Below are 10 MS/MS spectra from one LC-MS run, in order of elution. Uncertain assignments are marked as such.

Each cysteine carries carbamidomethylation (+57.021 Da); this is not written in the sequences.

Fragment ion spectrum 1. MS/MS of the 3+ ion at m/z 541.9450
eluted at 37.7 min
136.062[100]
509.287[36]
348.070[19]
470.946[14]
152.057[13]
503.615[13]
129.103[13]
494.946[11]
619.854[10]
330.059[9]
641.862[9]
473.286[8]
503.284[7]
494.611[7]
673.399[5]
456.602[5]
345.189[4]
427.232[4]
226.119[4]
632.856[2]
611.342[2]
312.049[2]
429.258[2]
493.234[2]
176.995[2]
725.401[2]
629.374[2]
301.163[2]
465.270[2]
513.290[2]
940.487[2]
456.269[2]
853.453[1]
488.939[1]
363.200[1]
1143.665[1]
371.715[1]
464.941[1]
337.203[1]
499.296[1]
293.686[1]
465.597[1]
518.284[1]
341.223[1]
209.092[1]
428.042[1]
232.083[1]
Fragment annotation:
- 226.119: b2-H2O
- 293.686: y5-H3PO4++
- 337.203: y6-H3PO4++
- 345.189: y3-H3PO4
- 363.200: b6++
- 427.232: b7++
- 473.286: y4-H3PO4
- 499.296: y9-H3PO4++
- 509.287: p-H3PO4+++
- 518.284: b9-H2O++
- 632.856: b11-H3PO4++
- 641.862: y11-H3PO4++
- 673.399: y6-H3PO4
- 725.401: b6
- 853.453: b7
- 940.487: b8
Candidate: DKERPVQSLKT[Phospho]SR (confidence 80%) / DKERPVQSLKTS[Phospho]R (confidence 10%) / DKERPVQS[Phospho]LKTSR (confidence 5%)
The fragments leave the site open.

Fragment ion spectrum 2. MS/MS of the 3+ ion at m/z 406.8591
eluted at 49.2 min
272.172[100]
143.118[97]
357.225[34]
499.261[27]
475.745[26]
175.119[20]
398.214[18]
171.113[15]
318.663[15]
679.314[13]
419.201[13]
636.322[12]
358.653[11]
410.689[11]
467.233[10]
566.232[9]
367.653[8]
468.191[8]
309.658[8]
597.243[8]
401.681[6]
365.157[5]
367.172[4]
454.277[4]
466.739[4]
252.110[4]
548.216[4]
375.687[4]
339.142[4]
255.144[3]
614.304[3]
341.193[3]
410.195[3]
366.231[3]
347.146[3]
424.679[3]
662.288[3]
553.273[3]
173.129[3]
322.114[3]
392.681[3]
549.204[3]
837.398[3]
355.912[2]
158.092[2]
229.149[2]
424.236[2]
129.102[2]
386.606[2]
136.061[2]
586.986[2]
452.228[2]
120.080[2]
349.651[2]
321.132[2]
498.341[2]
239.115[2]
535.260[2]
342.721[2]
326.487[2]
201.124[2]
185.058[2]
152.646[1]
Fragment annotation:
- 143.118: a2
- 158.092: y1-NH3
- 171.113: b2
- 173.129: int LS-CO
- 175.119: y1
- 201.124: int LS
- 239.115: int HT
- 252.110: int NH
- 255.144: y2-NH3
- 272.172: y2
- 318.663: y6-H3PO4++
- 321.132: int SNH-H2O
- 339.142: int SNH
- 341.193: y3-H3PO4
- 367.653: y6++
- 375.687: y7-H3PO4++
- 398.214: y4-H3PO4
- 419.201: y8-H3PO4++
- 424.679: y7++
- 452.228: int LSNH
- 468.191: y8++
- 475.745: y9-H3PO4++
- 499.261: y5-H3PO4
- 597.243: y5
- 636.322: y6-H3PO4
- 837.398: y8-H3PO4
Candidate: GLLSNHTGS[Phospho]PR (confidence 98%)

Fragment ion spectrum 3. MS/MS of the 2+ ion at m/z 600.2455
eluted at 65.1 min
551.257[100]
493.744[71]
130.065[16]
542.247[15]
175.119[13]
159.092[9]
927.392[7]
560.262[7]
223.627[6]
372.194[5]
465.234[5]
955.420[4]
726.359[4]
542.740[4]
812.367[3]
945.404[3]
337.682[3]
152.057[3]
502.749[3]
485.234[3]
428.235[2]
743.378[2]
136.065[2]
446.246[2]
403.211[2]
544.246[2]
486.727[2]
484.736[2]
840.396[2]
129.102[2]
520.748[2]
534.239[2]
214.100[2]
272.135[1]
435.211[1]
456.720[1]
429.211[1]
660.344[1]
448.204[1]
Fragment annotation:
- 159.092: W immonium
- 175.119: y1
- 272.135: y2-H2O
- 337.682: y5++
- 372.194: y6-H3PO4++
- 428.235: y3-H2O
- 446.246: y3
- 465.234: y7-H3PO4++
- 493.744: y8-H3PO4++
- 542.740: y8++
- 544.246: y4-NH3
- 551.257: p-H3PO4++
- 743.378: y6-H3PO4
- 812.367: b7-H3PO4
- 927.392: b8-H3PO4
Candidate: DGWS[Phospho]LDRDR (confidence 99%)

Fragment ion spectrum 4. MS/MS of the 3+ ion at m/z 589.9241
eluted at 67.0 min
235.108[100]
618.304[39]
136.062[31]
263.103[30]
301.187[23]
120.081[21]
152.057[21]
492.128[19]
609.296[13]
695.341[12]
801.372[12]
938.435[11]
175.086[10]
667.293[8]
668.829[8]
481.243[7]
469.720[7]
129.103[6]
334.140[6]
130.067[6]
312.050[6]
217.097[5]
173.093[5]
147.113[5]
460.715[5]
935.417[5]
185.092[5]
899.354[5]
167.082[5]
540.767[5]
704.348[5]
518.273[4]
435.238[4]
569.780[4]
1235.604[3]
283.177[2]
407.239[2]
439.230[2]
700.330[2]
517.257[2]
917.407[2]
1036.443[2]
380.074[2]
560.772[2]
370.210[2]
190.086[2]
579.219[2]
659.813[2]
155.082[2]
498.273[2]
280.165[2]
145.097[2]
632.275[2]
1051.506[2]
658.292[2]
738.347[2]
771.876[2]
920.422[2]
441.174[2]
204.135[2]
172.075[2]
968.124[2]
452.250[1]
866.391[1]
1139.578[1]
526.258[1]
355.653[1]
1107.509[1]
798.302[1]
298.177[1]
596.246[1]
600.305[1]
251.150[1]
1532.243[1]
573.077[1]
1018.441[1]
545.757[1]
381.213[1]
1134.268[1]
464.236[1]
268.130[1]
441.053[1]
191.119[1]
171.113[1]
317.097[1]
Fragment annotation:
- 120.081: F immonium
- 129.103: y1-H2O
- 145.097: int AT-CO
- 147.113: y1
- 155.082: int PG
- 167.082: int PS-H2O
- 173.093: int AT
- 185.092: int PS
- 204.135: y2
- 235.108: a2
- 251.150: int LH
- 263.103: b2
- 280.165: int PSL-H2O
- 283.177: y3-H2O
- 298.177: int PSL
- 301.187: y3
- 334.140: b3
- 370.210: y4-H3PO4
- 435.238: int PSLH
- 439.230: int SLHT
- 441.174: y8-H2O++
- 469.720: y9-H3PO4++
- 498.273: y5-H3PO4
- 526.258: y10-H3PO4++
- 569.780: y11-H3PO4++
- 579.219: y5-NH3
- 596.246: y5
- 618.304: y12-H3PO4++
- 658.292: y12-H2O++
- 667.293: y12++
- 668.829: y13-H3PO4++
- 700.330: y7-H3PO4
- 704.348: y14-H3PO4++
- 798.302: y7
- 801.372: y8-H3PO4
- 899.354: y8
- 938.435: y9-H3PO4
- 1235.604: y12-H3PO4
Candidate: DFATPSLHTSDQS[Phospho]PGK (confidence 99%)

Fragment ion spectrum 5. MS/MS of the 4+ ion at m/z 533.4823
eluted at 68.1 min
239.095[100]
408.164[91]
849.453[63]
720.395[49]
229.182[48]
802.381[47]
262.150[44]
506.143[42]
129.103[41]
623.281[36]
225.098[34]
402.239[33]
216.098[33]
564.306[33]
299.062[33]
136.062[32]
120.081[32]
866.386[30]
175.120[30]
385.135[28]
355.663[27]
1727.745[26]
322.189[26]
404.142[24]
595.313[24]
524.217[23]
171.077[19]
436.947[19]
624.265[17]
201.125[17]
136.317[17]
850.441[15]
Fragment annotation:
- 175.120: y1
- 225.098: b2
- 262.150: y2
- 408.164: b4-H3PO4
- 506.143: b4
- 524.217: y4
- 623.281: y5
- 624.265: b11-H2O++
- 866.386: y7
Candidate: HSS[Phospho]NPPLESHVGWVM[Oxidation]DSR (confidence 75%) / HS[Phospho]SNPPLESHVGWVM[Oxidation]DSR (confidence 10%) / none of these (confidence 15%)
The fragments leave the site open.

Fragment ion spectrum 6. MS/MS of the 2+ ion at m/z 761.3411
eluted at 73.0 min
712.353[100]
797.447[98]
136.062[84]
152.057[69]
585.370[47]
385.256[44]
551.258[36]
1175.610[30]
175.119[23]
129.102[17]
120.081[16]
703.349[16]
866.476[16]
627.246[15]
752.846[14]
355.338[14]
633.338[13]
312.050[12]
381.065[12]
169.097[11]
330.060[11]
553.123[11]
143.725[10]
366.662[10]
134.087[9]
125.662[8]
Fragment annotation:
- 120.081: F immonium
- 175.119: y1
- 385.256: y3
- 551.258: y9++
- 585.370: y5
- 627.246: b6-H3PO4
- 712.353: p-H3PO4++
- 797.447: y7
- 866.476: y8-H3PO4
Candidate: ASFDHS[Phospho]PDSLPLR (confidence 99%)

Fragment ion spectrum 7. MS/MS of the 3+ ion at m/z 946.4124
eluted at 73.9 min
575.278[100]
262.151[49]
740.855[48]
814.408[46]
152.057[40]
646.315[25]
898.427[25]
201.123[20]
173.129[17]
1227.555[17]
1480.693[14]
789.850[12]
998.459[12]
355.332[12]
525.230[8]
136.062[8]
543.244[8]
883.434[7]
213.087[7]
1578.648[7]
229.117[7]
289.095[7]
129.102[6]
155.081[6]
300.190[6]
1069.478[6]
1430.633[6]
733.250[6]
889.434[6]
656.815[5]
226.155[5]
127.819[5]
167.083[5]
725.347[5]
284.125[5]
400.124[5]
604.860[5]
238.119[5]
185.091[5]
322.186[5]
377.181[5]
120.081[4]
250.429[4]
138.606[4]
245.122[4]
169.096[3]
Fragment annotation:
- 155.081: int PG
- 169.096: int PA
- 173.129: a2
- 185.091: int PD-CO
- 201.123: b2
- 213.087: int PD
- 229.117: int VE
- 245.122: y2-NH3
- 262.151: y2
- 284.125: int PDA
- 289.095: int CQ
- 300.190: b3
- 377.181: y3
- 543.244: int PDASAT
- 575.278: y5
- 646.315: y6
- 740.855: y16-H3PO4++
- 789.850: y16++
- 814.408: y8
- 883.434: y9-H3PO4
- 998.459: y10-H3PO4
- 1069.478: b10-H2O
- 1227.555: y13-H3PO4
- 1480.693: y16-H3PO4
- 1578.648: y16
Candidate: SIVECQPDASATPGVGTADS[Phospho]PAAPTDSR (confidence 90%)

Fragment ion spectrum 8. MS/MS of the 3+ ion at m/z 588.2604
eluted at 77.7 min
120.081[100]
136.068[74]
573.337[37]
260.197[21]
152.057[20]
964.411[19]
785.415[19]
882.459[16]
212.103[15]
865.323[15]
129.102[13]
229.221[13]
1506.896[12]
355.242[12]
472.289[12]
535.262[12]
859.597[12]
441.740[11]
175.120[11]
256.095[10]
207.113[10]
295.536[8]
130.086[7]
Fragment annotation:
- 120.081: F immonium
- 175.120: y1
- 207.113: a2
- 441.740: y8++
- 472.289: y4
- 573.337: y5
- 785.415: y7
Candidate: FSTYSQS[Phospho]PPDTPSLR (confidence 45%) / FS[Phospho]TYSQSPPDTPSLR (confidence 15%) / FSTYS[Phospho]QSPPDTPSLR (confidence 10%) / FSTY[Phospho]SQSPPDTPSLR (confidence 10%) / none of these (confidence 20%)
The fragments leave the site open.

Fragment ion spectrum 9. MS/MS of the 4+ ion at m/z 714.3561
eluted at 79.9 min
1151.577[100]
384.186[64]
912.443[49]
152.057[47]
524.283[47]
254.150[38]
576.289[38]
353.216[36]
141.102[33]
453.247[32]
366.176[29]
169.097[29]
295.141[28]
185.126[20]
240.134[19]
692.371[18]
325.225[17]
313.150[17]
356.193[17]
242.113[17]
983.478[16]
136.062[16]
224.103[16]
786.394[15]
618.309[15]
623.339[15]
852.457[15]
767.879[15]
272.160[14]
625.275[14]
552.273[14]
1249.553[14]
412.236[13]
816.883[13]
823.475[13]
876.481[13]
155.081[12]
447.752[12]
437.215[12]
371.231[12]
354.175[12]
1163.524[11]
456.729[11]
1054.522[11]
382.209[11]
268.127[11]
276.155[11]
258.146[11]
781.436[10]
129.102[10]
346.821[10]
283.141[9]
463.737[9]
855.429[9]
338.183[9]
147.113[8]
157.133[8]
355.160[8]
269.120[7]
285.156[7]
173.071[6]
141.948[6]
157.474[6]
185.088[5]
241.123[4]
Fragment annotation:
- 129.102: y1-H2O
- 141.102: int PA-CO
- 147.113: y1
- 155.081: int PG
- 157.133: a2
- 169.097: int PA
- 185.126: b2
- 224.103: int PGS-H2O
- 240.134: int AAP
- 242.113: int PGS
- 254.150: b3-H2O
- 258.146: y2-H2O
- 272.160: b3
- 276.155: y2
- 283.141: int PAGG
- 285.156: int GGAV
- 313.150: int APGS
- 353.216: b4-H2O
- 354.175: int PAGGA
- 371.231: b4
- 384.186: int PGSAA
- 453.247: int PAGGAV
- 456.729: y10-H3PO4++
- 576.289: y13-H3PO4++
- 618.309: y6
- 625.275: y13++
- 767.879: y18-H3PO4++
- 786.394: y8
- 816.883: y18++
- 823.475: b10
- 855.429: y9-H3PO4
- 876.481: b11-H2O
- 912.443: y10-H3PO4
- 983.478: y11-H3PO4
- 1054.522: y12-H3PO4
- 1151.577: y13-H3PO4
- 1249.553: y13
Candidate: LASVPAGGAVAVSAAPGSAAPAAGS[Phospho]APAAAEEK (confidence 90%)

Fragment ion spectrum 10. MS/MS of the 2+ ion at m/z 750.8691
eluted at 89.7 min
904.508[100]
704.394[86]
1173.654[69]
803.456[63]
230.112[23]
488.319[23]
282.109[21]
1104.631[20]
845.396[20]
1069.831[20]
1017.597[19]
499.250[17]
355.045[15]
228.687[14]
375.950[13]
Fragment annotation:
- 230.112: b2
- 488.319: y4
- 499.250: b5-H3PO4
- 704.394: y6
- 803.456: y7
- 904.508: y8
- 1017.597: y9
- 1104.631: y10
- 1173.654: y11-H3PO4
Candidate: TQS[Phospho]SLTVSEVLTR (confidence 90%) / TQSS[Phospho]LTVSEVLTR (confidence 5%)
The fragments leave the site open.

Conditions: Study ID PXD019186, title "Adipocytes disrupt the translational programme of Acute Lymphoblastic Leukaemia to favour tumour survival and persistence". Organism: Homo sapiens. The study asks how bone marrow adipocytes change the signalling of acute lymphoblastic leukaemia cells. Nalm-6 cells were co-cultured with 3T3-L1 adipocytes or pre-adipocytes for 24 or 72 h, then profiled by label-free phosphoproteomics. There were two biological replicates per condition, each injected twice. The sample: strain: Nalm-6; material: leukaemia cells isolated from co-culture; health: acute lymphoblastic leukaemia; medium: RPMI 1640 with 10% FBS; extract: phosphopeptides (TiO2 enrichment). For digestion, trypsin was used. Acquisition was done on Q Exactive.